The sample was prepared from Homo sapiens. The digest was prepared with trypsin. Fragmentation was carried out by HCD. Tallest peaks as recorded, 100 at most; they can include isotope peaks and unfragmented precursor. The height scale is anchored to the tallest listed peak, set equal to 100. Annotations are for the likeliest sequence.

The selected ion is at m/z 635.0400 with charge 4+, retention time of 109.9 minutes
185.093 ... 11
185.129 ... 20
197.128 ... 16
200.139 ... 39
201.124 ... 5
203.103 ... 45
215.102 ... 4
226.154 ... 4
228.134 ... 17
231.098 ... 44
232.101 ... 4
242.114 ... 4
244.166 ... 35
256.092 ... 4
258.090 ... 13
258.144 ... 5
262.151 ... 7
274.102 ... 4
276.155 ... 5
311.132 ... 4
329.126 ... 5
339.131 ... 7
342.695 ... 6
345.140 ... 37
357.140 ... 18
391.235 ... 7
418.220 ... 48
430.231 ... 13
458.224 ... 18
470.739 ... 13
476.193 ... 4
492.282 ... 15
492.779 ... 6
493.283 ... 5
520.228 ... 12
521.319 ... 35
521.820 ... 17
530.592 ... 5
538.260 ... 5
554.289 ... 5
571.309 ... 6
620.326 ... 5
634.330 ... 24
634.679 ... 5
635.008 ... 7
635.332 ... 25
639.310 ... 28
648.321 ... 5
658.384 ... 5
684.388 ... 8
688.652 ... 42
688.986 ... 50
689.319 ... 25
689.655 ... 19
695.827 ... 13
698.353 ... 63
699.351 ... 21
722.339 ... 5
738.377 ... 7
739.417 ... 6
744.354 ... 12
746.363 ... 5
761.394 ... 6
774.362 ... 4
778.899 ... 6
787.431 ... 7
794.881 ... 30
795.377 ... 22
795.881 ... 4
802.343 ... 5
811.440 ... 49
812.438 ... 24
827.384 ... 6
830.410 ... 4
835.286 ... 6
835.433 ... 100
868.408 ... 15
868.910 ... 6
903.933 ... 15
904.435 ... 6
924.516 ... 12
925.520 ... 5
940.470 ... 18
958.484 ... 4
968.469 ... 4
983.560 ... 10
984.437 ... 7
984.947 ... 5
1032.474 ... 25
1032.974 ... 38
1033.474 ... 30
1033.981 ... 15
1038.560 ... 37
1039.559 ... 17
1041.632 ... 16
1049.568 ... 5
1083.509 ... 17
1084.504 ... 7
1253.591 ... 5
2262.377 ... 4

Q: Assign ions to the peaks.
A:
  276.16 y2
  203.10 y3²⁺
  520.23 y4
  648.32 y5
  761.39 y6
  1253.59 y10
  695.83 y11²⁺
  746.36 y12²⁺
  794.88 y13²⁺
  868.41 y14²⁺
  903.93 y15²⁺
  1032.47 y17²⁺
  688.65 y17³⁺
  722.34 y18³⁺
  215.10 b2
  802.34 b8
  258.14 y2-H2O
  256.09 int. N[Deamidated]GT-H2O
  274.10 int. N[Deamidated]GT
  329.13 int. PC[Carbamidomethyl]A
  688.99 y17³⁺ isotope
  689.32 y17³⁺ 2nd isotope
  689.66 y17³⁺ 3rd isotope
  795.38 y13²⁺ isotope
  795.88 y13²⁺ 2nd isotope
  868.91 y14²⁺ isotope
  904.44 y15²⁺ isotope
  1032.97 y17²⁺ isotope
  1033.47 y17²⁺ 2nd isotope
  1033.98 y17²⁺ 3rd isotope

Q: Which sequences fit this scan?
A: VN[Deamidated]GTTPC[Carbamidomethyl]AFPTHYEEALKDEEK
Posterior probability: 0.99
Next best: -